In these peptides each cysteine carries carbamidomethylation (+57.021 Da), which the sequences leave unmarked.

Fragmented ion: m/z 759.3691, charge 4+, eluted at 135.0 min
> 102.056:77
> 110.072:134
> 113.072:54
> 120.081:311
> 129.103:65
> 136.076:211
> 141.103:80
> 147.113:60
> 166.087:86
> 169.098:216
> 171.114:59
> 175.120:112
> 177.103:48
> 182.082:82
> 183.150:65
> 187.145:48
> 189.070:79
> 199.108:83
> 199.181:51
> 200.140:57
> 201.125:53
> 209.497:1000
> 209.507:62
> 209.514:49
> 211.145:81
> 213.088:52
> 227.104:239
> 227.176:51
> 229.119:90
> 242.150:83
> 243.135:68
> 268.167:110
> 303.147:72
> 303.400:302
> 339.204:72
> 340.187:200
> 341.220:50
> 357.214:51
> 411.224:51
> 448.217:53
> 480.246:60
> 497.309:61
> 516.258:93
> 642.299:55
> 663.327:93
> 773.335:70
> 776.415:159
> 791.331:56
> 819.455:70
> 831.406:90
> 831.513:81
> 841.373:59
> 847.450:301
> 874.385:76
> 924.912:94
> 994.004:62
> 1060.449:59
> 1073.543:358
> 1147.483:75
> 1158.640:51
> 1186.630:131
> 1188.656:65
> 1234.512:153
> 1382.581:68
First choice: FRPDFLAPELPAVAEFSSGETMGHSADR
Posterior probability: 0.99
Chemical formula: C134H200N36O43S
Theoretical neutral mass: 3033.4291 Da
Mass error: +6.0 ppm
Cleavages seen: 15 of 27
From protein: acetyl-CoA C-acyltransferase (Mtpbeta, O77466)
Residues: 192-219
Organism: Drosophila melanogaster
Peptide ends: one end was not made by the enzyme
Residues whose order the peaks leave open: F1-D4, P8-E9, P11-V13, A14-F16, G19-E20, G23-H24, S25-D27
What each peak is:
ion	m/z
E immonium	102.056
H immonium	110.072
F immonium	120.081
y1	175.120
internal AVA	242.150
internal PAV	268.167
internal PAVA	339.204
internal PEL	340.187
internal LAPE	411.224
y4	448.217
b4	516.258
y6	642.299
b5	663.327
y7	773.335
b6	776.415
y15 2+	791.331
a7	819.455
b7	847.450
y8	874.385
y18 2+	924.912
y10	1060.449
b9	1073.543
y11	1147.483
a10	1158.640
b10	1186.630
y12	1234.512

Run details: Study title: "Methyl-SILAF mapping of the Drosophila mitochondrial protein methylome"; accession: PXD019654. The origin of the sample is Drosophila melanogaster. Protease for the digest: trypsin. Fragmented using HCD.